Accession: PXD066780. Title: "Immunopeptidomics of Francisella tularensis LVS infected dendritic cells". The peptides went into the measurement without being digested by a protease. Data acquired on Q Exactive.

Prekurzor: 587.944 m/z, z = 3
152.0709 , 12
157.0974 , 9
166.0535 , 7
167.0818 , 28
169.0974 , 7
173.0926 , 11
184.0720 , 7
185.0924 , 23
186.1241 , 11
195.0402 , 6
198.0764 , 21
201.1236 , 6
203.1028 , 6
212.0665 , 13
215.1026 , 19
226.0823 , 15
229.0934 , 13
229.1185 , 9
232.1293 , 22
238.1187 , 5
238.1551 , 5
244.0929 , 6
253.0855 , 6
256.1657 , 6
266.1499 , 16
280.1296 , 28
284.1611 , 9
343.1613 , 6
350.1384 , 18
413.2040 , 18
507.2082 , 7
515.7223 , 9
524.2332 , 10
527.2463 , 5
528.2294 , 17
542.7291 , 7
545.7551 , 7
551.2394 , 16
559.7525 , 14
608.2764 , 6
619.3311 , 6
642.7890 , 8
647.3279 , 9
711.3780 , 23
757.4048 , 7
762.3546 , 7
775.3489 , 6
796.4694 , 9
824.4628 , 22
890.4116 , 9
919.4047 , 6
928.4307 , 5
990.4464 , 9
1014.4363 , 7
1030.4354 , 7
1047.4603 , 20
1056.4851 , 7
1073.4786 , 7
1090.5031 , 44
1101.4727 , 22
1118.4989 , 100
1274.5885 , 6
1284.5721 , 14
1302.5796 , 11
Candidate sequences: {"NNQDFRGSAGAPSVENV": "confident, 99%"}
PTMs: none
Formula: C72H112N24O28
Theoretical neutral mass: 1760.8078 Da
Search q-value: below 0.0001
Source protein: Protein phosphatase 1A (Ppm1a, P49443)
Organism: Mus musculus
Measured neutral mass: 1760.810 Da
Fragment ions: b2-17 = 212.07, y2-17 = 215.10, b2 = 229.09, y2 = 232.13, int. PSV-18 = 266.15, int. PSV = 284.16, y3-18 = 343.16, int. PSVE = 413.20, b10-17(2+) = 515.72, b10(2+) = 524.23, int. PSVEN = 527.25, b11-17(2+) = 551.24, b11(2+) = 559.75, b12(2+) = 608.28, b13-18(2+) = 642.79, b6 = 775.35, b8 = 919.40, b9 = 990.45, b10-17 = 1030.44, b10 = 1047.46, a11 = 1090.50, b11-17 = 1101.47, b11 = 1118.50, a13 = 1274.59, b13-18 = 1284.57, b13 = 1302.58